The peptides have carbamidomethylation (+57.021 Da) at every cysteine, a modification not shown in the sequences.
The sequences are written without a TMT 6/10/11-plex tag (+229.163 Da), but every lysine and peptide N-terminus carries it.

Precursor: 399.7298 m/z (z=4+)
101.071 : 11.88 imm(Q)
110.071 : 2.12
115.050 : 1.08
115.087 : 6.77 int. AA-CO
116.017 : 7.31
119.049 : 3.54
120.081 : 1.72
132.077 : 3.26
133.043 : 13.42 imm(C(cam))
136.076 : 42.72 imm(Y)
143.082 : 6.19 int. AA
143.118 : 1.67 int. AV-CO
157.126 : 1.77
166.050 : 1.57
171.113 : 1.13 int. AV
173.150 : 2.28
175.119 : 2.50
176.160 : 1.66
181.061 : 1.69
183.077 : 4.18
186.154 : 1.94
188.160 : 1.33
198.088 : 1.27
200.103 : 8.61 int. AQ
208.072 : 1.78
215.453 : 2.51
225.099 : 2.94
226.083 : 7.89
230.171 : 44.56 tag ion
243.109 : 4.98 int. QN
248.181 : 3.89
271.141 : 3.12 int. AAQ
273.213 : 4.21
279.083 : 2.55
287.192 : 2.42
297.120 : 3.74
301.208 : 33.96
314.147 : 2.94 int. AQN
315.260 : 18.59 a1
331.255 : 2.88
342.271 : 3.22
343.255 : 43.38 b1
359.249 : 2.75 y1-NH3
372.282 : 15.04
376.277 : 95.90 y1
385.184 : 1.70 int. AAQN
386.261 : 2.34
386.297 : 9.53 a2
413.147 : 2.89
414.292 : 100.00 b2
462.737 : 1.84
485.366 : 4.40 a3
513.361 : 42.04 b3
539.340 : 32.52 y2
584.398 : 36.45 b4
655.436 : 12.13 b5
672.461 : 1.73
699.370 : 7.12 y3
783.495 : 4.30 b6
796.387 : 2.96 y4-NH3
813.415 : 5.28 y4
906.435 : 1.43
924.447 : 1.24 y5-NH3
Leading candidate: IAVAAQNCYK
Chance of being right: 0.99
Mods: only the fixed ones; Chemical formula: C65[13C]8H120N16[15N]2O19S; Precursor error: -0.4 ppm; Explained intensity: 81%; Bonds covered: 9 of 9; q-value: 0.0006; Protein's organism: Homo sapiens; Neutral mass: 1594.890 Da

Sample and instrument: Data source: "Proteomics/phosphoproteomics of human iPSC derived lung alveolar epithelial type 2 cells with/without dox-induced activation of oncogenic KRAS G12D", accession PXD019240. Material from Homo sapiens was analysed. Digestion was done with trypsin. MS/MS acquired on Q Exactive HF-X. The software merged each recognised isotope cluster into one peak at charge 1.